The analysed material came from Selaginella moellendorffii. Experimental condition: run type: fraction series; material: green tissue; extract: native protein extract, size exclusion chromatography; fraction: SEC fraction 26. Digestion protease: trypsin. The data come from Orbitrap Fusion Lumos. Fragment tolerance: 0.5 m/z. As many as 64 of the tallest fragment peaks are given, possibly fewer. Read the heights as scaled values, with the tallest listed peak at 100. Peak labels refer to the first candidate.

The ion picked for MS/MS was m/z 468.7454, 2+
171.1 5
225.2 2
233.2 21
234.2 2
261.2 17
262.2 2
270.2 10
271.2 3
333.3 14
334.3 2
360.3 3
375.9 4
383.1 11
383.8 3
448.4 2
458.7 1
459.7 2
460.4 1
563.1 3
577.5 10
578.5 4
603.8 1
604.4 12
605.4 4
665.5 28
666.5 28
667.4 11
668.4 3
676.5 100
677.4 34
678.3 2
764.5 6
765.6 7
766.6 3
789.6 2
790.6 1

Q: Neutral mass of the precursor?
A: The m/z less the proton mass (1.00728), all multiplied by 2, is 935.476 Da.

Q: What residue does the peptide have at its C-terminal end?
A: Lysine (K).

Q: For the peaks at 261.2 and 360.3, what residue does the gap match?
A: A residue mass of 99.1, that of valine (V), matches the observed gap of 99.1.

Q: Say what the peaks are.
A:
| m/z | ion |
|---|---|
| 333.3 | y2+ +WK |
| 448.4 | y3+ +D |
| 577.5 | y4+ +E |
| 676.5 | y5+ +V |
| 789.6 | y6+ +I |
| 261.2 | b2+ +FI |
| 360.3 | b3+ +V |
| 604.4 | b5+ +ED |
| 233.2 | a2+ |
| 578.5 | y4+ isotope |
| 605.4 | b5+ isotope |
| 677.4 | y5+ isotope |

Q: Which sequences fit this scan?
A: FIVEDWK
Certainty: 99%

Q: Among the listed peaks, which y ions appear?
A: y2, y3, y4, y5 and y6.

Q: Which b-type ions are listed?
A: b2, b3 and b5.